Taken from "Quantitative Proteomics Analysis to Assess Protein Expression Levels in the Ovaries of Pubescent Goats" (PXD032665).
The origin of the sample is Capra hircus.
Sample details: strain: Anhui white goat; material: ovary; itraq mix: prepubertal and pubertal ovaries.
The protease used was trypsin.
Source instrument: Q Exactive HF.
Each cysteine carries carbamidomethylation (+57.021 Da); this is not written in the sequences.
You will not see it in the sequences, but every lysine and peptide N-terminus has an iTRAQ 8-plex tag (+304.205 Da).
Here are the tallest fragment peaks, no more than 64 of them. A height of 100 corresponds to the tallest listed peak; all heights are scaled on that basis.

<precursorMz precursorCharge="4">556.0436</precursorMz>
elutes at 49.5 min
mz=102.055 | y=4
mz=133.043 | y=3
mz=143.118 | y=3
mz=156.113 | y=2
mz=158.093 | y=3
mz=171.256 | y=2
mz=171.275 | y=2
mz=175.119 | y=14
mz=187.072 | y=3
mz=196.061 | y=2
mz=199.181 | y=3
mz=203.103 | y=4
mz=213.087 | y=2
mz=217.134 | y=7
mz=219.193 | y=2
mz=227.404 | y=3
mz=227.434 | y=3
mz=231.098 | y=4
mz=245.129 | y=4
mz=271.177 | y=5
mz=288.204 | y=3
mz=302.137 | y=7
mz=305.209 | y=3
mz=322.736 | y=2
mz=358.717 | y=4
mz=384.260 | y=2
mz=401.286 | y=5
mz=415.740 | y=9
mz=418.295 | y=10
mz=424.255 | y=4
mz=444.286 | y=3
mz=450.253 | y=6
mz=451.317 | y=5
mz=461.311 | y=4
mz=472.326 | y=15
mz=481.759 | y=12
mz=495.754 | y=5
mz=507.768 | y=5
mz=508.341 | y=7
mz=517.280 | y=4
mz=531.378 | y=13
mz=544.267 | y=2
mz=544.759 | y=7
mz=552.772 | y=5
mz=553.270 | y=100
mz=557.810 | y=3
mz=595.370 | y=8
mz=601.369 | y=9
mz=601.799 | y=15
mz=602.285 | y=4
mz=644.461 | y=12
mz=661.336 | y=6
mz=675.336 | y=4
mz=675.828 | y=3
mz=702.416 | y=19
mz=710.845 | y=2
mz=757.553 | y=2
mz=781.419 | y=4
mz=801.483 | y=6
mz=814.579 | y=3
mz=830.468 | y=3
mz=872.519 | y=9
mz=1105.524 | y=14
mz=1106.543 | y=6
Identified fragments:
  102.055 immonium E
  133.043 immonium C(cam)
  158.093 y1-NH3+
  175.119 y1+
  203.103 TE-CO internal
  213.087 DP internal
  217.134 PF-CO internal
  231.098 TE internal
  245.129 PF internal
  271.177 y2-NH3+
  288.204 y2+
  302.137 TEA internal
  305.209 tag ion
  358.717 b4++
  384.260 y3-NH3+
  401.286 y3+
  415.740 b5++
  461.311 b1+
  472.326 y4+
  495.754 b6++
  544.267 b7-H2O++
  544.759 b7-NH3++
  553.270 b7++
  601.369 y5+
  601.799 b8++
  675.336 b9++
  702.416 y6+
  710.845 b10++
  801.483 y7+
  830.468 b5+
  872.519 y8+
  1105.524 b7+
Proposed peptides:
1. RPSANCDPFAVTEALIR, probability 0.99
Chemical formula: C89[13C]7H157N28[15N]O29S
Theoretical neutral mass: 2220.1628 Da
Precursor mass error: -7.9 ppm
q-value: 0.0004
From protein: Glutamine synthetase (GLUL, A0A452G2Q3)
Protein positions: 341-357
Species: Capra hircus
Measured neutral mass: 2220.145 Da
Stretches of unproven order: P2-A4